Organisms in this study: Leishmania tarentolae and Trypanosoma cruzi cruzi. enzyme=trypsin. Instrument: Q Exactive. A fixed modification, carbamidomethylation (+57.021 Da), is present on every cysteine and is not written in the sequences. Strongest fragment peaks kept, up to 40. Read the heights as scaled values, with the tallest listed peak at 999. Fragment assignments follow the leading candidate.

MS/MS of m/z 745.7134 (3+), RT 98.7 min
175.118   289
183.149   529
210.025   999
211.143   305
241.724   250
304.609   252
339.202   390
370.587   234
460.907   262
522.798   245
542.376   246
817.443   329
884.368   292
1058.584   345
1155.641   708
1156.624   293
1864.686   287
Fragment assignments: 175.118 y1 +R, 817.443 y6, 1058.584 y8 +LQ, 1155.641 y9 +P, 884.368 b8, 339.202 PLQ internal
Proposed sequence: VDTHQSSEPVPLQLQCLQR
Match probability: 90%
PTMs: only the fixed ones
Molecular formula: C94H155N29O32S
Theoretical neutral mass: 2234.1114 Da
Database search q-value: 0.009
Source protein: G domain-containing protein (LtaPh_3009700, A0A640KLT9)
Location: 197-215
Taxon: Leishmania tarentolae
Neutral mass: 2234.118 Da
Residues the ladder does not order: V1-E8, P9-V10, L12-Q13, L14-Q18